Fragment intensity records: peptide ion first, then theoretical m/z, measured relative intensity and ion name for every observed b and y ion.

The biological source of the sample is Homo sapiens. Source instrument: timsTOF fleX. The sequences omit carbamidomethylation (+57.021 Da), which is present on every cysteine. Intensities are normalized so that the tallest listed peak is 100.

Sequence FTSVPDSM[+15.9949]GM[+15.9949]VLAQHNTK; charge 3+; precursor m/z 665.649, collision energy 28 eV
248.160	29	y2
249.123	29	b2
336.155	40	b3
362.203	23	y3
435.224	25	b4
499.262	22	y4
532.277	19	b5
627.321	27	y5
631.305	26	y11^2
647.304	28	b6
674.821	33	y12^2
698.358	25	y6
732.334	19	y13^2
780.861	34	y14^2
811.442	29	y7
830.395	27	y15^2
873.911	45	y16^2
874.393	100	b16^2
924.435	22	y17^2
924.916	40	b17^2
1261.603	21	y11
1348.635	13	y12
1463.662	17	y13

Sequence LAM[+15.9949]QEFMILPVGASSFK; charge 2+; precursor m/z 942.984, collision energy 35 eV
294.181	43	y2
468.245	27	y4
589.265	27	b5
596.304	60	y6
736.333	53	b6
792.425	46	y8
867.374	24	b7
905.509	60	y9
980.458	33	b8
1018.593	24	y10
1093.542	100	b9
1149.634	23	y11
1289.663	25	b11
1296.702	31	y12

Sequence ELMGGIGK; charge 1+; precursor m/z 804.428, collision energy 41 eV
317.218	78	y3
374.240	39	y4
431.261	94	y5
488.217	70	b5
562.302	94	y6
601.301	100	b6
658.323	76	b7
675.386	13	y7

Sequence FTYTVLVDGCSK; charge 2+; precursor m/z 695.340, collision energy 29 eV
234.145	22	y2
249.123	20	b2
394.175	25	y3
412.187	6	b3
451.197	26	y4
513.234	27	b4
566.224	39	y5
612.303	12	b5
665.292	42	y6
725.387	29	b6
778.376	100	y7
824.455	20	b7
877.445	31	y8
939.482	15	b8
978.492	21	y9
996.504	10	b9
1141.556	15	y10
1156.534	4	b10
1242.604	9	y11

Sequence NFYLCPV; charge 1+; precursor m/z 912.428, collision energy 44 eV
262.119	61	b2
375.170	59	y3
425.182	100	b3
488.254	44	y4
538.266	67	b4
651.317	44	y5
698.297	77	b5
795.349	27	b6
798.385	35	y6

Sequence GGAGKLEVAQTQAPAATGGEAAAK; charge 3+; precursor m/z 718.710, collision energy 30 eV
371.204	32	b5
392.222	18	b9^2
472.246	71	y11^2
484.288	34	b6
489.267	38	y5
506.775	64	b11^2
507.764	78	y12^2
546.288	23	y6
570.804	50	b12^2
571.794	75	y13^2
603.310	34	y7
606.323	76	b13^2
613.330	56	b7
622.318	56	y14^2
690.367	30	b15^2
704.357	70	y8
712.399	42	b8
771.400	30	y17^2
775.394	45	y9
776.410	26	b17^2
783.436	75	b9
804.921	6	b18^2
846.432	23	y10
911.495	12	b10
943.484	100	y11
1012.542	25	b11
1014.521	34	y12
1140.601	16	b12
1142.580	15	y13
1211.638	46	b13

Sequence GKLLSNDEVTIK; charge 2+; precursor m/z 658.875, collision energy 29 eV
361.245	60	y3
412.292	100	b4
818.425	63	y7
905.457	55	y8
956.505	73	b9
1018.542	67	y9